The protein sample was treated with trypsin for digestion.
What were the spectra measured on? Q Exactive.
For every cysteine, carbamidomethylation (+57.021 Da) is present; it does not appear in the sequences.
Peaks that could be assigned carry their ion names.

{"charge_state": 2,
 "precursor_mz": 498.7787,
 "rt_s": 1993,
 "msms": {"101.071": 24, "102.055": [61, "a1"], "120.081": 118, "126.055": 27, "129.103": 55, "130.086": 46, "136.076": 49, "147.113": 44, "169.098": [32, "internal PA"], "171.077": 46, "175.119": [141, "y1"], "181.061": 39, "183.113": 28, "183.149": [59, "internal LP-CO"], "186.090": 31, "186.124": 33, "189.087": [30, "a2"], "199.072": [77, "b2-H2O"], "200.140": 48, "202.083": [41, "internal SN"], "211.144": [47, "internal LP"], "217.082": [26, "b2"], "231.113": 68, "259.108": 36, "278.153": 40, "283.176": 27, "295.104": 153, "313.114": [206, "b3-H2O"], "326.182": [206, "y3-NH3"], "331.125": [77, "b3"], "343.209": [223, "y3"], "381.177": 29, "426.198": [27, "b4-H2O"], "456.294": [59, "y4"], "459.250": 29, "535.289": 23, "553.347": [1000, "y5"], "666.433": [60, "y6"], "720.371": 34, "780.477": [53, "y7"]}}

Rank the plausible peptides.
ESNLPLPAR (confidence 99%)

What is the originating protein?
Phosphoribosylaminoimidazole-succinocarboxamide synthase (purC, S6A952, Treponema pedis), residues 14 to 22.